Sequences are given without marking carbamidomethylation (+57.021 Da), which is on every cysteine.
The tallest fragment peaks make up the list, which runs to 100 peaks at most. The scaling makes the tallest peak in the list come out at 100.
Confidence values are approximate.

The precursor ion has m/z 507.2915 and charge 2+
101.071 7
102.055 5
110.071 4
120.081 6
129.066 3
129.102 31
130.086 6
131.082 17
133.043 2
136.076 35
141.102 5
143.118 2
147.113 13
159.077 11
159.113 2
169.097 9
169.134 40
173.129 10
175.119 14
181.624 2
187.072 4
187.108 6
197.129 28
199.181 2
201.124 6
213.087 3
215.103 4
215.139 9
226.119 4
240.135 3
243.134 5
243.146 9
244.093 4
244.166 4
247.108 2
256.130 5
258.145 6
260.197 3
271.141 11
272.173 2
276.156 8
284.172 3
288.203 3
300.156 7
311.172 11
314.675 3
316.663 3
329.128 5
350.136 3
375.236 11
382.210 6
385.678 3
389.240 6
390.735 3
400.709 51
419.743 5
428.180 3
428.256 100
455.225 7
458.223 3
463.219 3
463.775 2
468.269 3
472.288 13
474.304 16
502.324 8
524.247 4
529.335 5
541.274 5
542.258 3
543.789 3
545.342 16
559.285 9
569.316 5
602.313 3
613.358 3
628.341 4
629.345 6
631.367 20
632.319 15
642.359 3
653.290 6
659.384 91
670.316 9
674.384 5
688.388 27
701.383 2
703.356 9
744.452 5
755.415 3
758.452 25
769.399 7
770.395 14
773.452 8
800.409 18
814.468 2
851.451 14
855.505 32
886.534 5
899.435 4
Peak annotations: y1 +R 175.12; y2 +I 288.20; y3 +S 375.24; y4 +V 474.30; y5 +A 545.34; y6 +N 659.38; y7 +V 758.45; y8 +P 855.51; y8²⁺ 428.26; y9²⁺ +A 463.78; b2 +SA 159.08; b3 +P 256.13; y6-NH3 642.36; y8-NH3²⁺ 419.74; a2 131.08; int. AVS-H2O 240.14; int. AVS 258.15; int. PVN 311.17; int. APVN 382.21
ID: SAPVNAVSIR, probability 0.99
Modified residues: none; Calculated mass: 1012.5665 Da; Intensity explained: 37%; Bond coverage: 9 of 9; Neutral mass: 1012.568 Da; Order taken from the database: none
Probable second peptide in the scan: KNPDSQYGELIEK, 3+, precursor 507.59. Ions: y1 147.11; b2 243.15; y2 276.16; y3 389.24; b4 455.23; y4 502.32; b5 542.26; y5 631.37; b6 670.32; y6 688.39; y7 851.45

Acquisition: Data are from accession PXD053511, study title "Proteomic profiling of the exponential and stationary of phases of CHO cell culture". This one is from Cricetulus griseus. A non-antibody-producing CHO-K1GS cell line was grown in shake flasks to compare the proteome of exponential and stationary growth phases. Cells were harvested at 96 h (exponential, n = 4 flasks) and at 168 h (stationary, n = 4 flasks) after seeding. Sample details: strain: CHO-K1GS (non-antibody producing); material: cell pellet; medium: CD FortiCHO with 4 mM L-glutamine; treatment: cycloheximide before harvest; dose: 100 µg/ml for 5 min; time: 96 h (exponential phase). Proteins were proteolysed with trypsin. How were the spectra acquired? On Orbitrap Eclipse, using HCD.